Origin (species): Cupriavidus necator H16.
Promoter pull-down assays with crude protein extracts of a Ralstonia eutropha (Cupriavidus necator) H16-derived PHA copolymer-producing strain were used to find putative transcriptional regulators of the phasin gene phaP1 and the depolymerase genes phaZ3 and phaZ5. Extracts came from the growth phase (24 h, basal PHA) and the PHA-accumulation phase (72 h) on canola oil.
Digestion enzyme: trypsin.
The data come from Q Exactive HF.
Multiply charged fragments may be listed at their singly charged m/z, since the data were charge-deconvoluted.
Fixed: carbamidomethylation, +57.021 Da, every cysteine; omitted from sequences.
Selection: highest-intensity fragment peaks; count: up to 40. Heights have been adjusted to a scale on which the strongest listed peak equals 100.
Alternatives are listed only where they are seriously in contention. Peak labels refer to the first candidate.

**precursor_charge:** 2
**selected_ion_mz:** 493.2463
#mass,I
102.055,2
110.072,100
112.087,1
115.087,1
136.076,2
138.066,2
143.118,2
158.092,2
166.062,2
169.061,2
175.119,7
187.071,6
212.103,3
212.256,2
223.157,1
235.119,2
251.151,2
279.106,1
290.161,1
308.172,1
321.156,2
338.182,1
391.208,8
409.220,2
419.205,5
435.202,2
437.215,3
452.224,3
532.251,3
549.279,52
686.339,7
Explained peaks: 175.12 y1; 338.18 y2; 452.22 y3; 549.28 y4; 686.34 y5; 187.07 b2; 437.22 b4; 158.09 y1-NH3; 321.16 y2-NH3; 435.20 y3-NH3; 532.25 y4-NH3; 169.06 b2-H2O; 419.21 b4-H2O; 102.06 a1; 409.22 a4; 212.10 PN internal; 223.16 IH-CO internal; 235.12 HP internal; 251.15 IH internal; 308.17 GIH internal; 110.07 imm(H); 112.09 imm(R-NH3); 136.08 imm(Y)
Possible identities: {"EGIHPNYR": "near certain"}
Modifications: none | Mass error: +0.3 ppm | Matched intensity: 92% | Organism: Cupriavidus necator | Neutral mass: 984.478 Da